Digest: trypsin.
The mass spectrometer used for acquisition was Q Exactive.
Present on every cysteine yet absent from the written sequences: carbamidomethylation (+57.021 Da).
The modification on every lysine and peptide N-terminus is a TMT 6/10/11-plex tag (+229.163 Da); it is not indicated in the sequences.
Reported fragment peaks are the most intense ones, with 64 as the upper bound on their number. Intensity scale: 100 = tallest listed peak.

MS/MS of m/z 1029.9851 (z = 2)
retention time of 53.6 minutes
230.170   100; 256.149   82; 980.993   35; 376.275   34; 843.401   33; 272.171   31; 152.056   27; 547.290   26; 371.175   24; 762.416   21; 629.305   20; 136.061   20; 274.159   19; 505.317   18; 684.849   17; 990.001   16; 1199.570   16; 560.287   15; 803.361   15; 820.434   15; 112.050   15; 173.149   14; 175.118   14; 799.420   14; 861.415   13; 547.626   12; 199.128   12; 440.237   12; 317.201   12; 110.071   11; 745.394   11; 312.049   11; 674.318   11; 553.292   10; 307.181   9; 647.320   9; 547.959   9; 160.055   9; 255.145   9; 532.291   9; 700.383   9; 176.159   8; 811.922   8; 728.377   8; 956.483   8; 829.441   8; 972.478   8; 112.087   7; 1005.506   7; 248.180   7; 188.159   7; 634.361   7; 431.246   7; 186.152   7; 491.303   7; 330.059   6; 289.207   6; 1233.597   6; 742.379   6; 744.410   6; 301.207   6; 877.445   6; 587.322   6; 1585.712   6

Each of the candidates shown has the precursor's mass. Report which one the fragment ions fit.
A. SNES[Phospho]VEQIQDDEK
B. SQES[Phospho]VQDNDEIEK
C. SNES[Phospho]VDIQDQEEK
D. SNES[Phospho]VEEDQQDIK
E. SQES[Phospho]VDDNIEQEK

The answer is C, SNES[Phospho]VDIQDQEEK.

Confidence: firm, 99%
Ions assigned: 230.170 intact tag, 289.207 a1, 317.201 b1, 376.275 y1, 431.246 b2, 505.317 y2, 532.291 a3, 560.287 b3, 629.305 b4-H3PO4, 634.361 y3, 728.377 b5-H3PO4, 744.410 y4-H2O, 745.394 y4-NH3, 762.416 y4, 843.401 b6-H3PO4, 877.445 y5, 956.483 b7-H3PO4, 980.993 precursor-H3PO4++, 1005.506 y6, 1199.570 b9-H3PO4, 1585.712 b12-H3PO4